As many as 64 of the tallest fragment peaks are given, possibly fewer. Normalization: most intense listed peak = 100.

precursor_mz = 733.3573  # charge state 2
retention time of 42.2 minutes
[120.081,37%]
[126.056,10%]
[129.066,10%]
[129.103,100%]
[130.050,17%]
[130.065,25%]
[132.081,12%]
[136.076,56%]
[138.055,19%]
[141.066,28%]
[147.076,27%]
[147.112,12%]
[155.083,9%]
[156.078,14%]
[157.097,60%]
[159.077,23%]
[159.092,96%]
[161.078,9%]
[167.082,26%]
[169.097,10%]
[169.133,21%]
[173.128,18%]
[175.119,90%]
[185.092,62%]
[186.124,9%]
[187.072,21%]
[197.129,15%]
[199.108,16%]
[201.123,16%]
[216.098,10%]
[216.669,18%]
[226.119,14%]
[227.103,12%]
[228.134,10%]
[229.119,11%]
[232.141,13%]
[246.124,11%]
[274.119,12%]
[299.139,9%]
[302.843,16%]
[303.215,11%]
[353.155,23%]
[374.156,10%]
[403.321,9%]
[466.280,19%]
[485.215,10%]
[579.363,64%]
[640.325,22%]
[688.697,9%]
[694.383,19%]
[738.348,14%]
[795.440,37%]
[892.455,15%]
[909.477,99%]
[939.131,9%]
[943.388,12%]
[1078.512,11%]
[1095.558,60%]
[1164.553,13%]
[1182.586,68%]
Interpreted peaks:
| m/z | ion |
|---|---|
| 175.119 | y1 +R |
| 303.215 | y2 +K |
| 466.280 | y3 +Y |
| 579.363 | y4 +L |
| 694.383 | y5 +D |
| 795.440 | y6 +T |
| 909.477 | y7 +N |
| 1095.558 | y8 +W |
| 1182.586 | y9 +S |
| 640.325 | y10++ +P |
| 187.072 | b2 +AD |
| 892.455 | y7-NH3 |
| 1078.512 | y8-NH3 |
| 159.077 | a2 |
| 157.097 | internal PS-CO |
| 167.082 | internal PS-H2O |
| 185.092 | internal PS |
| 201.123 | internal DL-CO |
| 216.098 | internal NT |
| 229.119 | internal DL |
| 246.124 | internal SW-CO |
| 274.119 | internal SW |
| 485.215 | internal PSWN |
| 136.076 | Imm-Y |
| 159.092 | Imm-W |
Candidates:
* ADPSWNTDLYKR (0.99)
PTMs: none
Molecular formula: C65H96N18O21
Calculated mass: 1464.6997 Da
Precursor error: +0.2 ppm
Explained intensity: 60%
Cleavages seen: 10 of 11
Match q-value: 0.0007
Precursor neutral mass: 1464.700 Da

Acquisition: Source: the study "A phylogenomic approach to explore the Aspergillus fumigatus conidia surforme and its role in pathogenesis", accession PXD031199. Sample conditions: material: conidial surface peptides (trypsin shaving); medium: potato dextrose agar. The digest was prepared with trypsin. The mass spectrometer was Q Exactive HF.